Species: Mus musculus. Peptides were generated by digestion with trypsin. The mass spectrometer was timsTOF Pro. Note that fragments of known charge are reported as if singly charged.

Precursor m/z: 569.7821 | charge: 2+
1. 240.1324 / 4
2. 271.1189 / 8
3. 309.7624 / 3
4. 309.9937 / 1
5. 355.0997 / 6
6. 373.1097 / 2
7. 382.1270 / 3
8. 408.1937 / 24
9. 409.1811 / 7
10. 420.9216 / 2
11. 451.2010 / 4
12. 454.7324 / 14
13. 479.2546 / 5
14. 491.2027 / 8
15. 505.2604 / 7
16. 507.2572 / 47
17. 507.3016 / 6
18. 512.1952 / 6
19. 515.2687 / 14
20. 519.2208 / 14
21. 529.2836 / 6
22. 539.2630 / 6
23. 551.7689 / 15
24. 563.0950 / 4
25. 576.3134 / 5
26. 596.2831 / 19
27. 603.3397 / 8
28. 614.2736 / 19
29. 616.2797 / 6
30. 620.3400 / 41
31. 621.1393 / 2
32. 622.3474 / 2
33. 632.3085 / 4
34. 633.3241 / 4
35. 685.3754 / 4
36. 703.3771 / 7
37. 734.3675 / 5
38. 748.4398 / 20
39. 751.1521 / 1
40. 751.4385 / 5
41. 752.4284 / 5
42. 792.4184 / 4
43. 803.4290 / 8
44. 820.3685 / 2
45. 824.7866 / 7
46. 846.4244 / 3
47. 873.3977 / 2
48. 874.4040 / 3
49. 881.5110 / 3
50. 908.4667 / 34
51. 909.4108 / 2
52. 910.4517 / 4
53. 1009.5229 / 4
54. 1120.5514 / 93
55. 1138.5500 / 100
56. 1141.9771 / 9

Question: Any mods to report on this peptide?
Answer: Yes. Reportable: carbamidomethylation on C3 and carbamidomethylation on C7.

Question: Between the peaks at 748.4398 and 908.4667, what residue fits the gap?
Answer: The two peaks differ by 160.0269; this matches cysteine (C) with carbamidomethylation, residue mass 160.0306.

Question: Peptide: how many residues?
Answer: A total of 9 residues.

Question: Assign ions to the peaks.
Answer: 408.1937 y3, 507.2572 y4, 620.3400 y5, 748.4398 y6, 908.4667 y7, 454.7324 y7++, 1009.5229 y8, 505.2604 y8++, 519.2208 b4, 632.3085 b5, 873.3977 b7-H2O, 1138.5500 precursor

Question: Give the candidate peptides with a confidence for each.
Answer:
1) ETC(cam)KLVC(cam)TK: 0.99